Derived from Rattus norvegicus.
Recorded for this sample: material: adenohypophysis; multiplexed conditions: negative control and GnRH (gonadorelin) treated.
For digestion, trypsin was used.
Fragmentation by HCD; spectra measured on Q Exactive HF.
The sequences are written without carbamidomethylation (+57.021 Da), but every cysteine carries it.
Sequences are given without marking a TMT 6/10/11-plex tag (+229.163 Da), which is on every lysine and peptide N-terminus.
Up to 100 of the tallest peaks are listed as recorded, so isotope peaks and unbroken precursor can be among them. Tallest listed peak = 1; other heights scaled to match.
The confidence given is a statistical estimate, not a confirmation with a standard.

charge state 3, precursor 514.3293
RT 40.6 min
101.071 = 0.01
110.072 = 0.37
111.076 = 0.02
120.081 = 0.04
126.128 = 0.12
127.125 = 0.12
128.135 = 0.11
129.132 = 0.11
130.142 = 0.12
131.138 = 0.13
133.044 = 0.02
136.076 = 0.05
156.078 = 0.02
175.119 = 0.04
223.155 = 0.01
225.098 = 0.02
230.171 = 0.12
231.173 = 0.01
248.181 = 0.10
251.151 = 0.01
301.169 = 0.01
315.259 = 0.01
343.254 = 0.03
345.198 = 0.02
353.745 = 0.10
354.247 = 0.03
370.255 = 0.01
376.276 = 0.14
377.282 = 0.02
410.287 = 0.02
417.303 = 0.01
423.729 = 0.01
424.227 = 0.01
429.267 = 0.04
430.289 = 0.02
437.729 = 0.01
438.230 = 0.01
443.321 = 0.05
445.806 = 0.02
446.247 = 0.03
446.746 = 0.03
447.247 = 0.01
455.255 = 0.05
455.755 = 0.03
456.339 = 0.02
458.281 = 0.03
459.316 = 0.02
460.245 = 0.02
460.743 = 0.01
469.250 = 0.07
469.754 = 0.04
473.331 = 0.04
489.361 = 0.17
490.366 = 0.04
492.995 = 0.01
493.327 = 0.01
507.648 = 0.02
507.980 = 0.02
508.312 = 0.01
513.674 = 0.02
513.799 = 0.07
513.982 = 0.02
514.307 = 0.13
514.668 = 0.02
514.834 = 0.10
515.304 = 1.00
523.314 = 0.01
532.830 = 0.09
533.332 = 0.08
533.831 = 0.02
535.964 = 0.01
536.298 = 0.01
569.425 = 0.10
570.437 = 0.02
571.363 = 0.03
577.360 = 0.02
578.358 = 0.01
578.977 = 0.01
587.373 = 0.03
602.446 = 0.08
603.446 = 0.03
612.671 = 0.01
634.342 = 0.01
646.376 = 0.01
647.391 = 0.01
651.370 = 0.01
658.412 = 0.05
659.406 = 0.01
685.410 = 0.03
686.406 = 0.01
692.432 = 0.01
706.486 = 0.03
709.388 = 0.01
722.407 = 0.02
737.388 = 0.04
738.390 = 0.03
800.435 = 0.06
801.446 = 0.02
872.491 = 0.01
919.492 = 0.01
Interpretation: LIIHLAQM(ox)K - very high
Modifications: oxidation on M8
Monoisotopic mass: 1539.9577 Da
Mass error: +5.5 ppm
Explained intensity: 38%
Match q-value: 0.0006
Protein: Transmembrane prolyl 4-hydroxylase (P4htm, A6I372)
Order not fixed by the main ion series: none
Peaks accounted for:
  376.276 y1
  523.314 y2
  651.370 y3
  722.407 y4
  343.254 b1
  456.339 b2
  569.425 b3
  706.486 b4
  353.745 b4^2+
  410.287 b5^2+
  445.806 b6^2+
  459.316 y2-64
  587.373 y3-64
  634.342 y3-17
  658.412 y4-64
  315.259 a1
  492.995 prec-64^3+
  101.071 Imm-Q
  110.072 Imm-H
  230.171 tag ion
  126.128 reporter
  127.125 reporter
  128.135 reporter
  129.132 reporter
  130.142 reporter
  131.138 reporter
  111.076 Imm-H isotope
  231.173 tag ion isotope
  354.247 b4^2+ isotope
  377.282 y1 isotope
  493.327 prec-64^3+ isotope